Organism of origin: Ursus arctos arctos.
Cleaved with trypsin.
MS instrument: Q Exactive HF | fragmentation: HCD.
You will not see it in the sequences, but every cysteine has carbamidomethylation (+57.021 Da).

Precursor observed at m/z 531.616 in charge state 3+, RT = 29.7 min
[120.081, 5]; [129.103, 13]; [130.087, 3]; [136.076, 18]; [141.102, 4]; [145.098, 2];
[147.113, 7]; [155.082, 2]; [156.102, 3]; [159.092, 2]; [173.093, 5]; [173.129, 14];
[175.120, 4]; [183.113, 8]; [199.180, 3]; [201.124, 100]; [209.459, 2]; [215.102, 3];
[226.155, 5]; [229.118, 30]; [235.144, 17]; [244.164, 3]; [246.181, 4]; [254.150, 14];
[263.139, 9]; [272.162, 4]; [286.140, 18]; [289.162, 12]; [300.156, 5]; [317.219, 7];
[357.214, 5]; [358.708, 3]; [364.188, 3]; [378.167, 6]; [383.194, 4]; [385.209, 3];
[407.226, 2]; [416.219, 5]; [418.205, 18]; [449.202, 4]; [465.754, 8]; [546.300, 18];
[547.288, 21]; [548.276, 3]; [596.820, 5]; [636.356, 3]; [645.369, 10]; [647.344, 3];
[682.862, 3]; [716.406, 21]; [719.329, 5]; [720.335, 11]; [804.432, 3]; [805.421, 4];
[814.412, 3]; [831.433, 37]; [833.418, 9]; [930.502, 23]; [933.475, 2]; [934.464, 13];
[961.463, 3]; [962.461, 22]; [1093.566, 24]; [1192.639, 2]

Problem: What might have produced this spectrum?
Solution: {"DLATVYVDAVKEGGR": 0.99}

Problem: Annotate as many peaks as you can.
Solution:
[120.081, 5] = ?; [129.103, 13] = ?; [130.087, 3] = ?; [136.076, 18] = imm Y; [141.102, 4] = ?; [145.098, 2] = AT-CO internal;
[147.113, 7] = ?; [155.082, 2] = AT-H2O internal; [156.102, 3] = ?; [159.092, 2] = ?; [173.093, 5] = AT internal; [173.129, 14] = ?;
[175.120, 4] = y1; [183.113, 8] = ?; [199.180, 3] = ?; [201.124, 100] = a2; [209.459, 2] = ?; [215.102, 3] = VD internal;
[226.155, 5] = ?; [229.118, 30] = b2; [235.144, 17] = VY-CO internal; [244.164, 3] = ?; [246.181, 4] = ?; [254.150, 14] = ?;
[263.139, 9] = VY internal; [272.162, 4] = a3; [286.140, 18] = VDA internal; [289.162, 12] = y3; [300.156, 5] = b3; [317.219, 7] = ?;
[357.214, 5] = VKE internal; [358.708, 3] = y7(2+); [364.188, 3] = TVY internal; [378.167, 6] = YVD internal; [383.194, 4] = b4-H2O; [385.209, 3] = VDAV internal;
[407.226, 2] = ?; [416.219, 5] = y8(2+); [418.205, 18] = y4; [449.202, 4] = YVDA internal; [465.754, 8] = y9(2+); [546.300, 18] = y5;
[547.288, 21] = y10(2+); [548.276, 3] = ?; [596.820, 5] = y11(2+); [636.356, 3] = ?; [645.369, 10] = y6; [647.344, 3] = y12(2+);
[682.862, 3] = y13(2+); [716.406, 21] = y7; [719.329, 5] = ?; [720.335, 11] = ?; [804.432, 3] = ?; [805.421, 4] = ?;
[814.412, 3] = y8-NH3; [831.433, 37] = y8; [833.418, 9] = ?; [930.502, 23] = y9; [933.475, 2] = ?; [934.464, 13] = ?;
[961.463, 3] = ?; [962.461, 22] = ?; [1093.566, 24] = y10; [1192.639, 2] = y11

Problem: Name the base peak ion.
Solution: The peak at m/z 201.124 is assigned to a2, which represents the first 2 residues (DL), charge 1+, minus CO.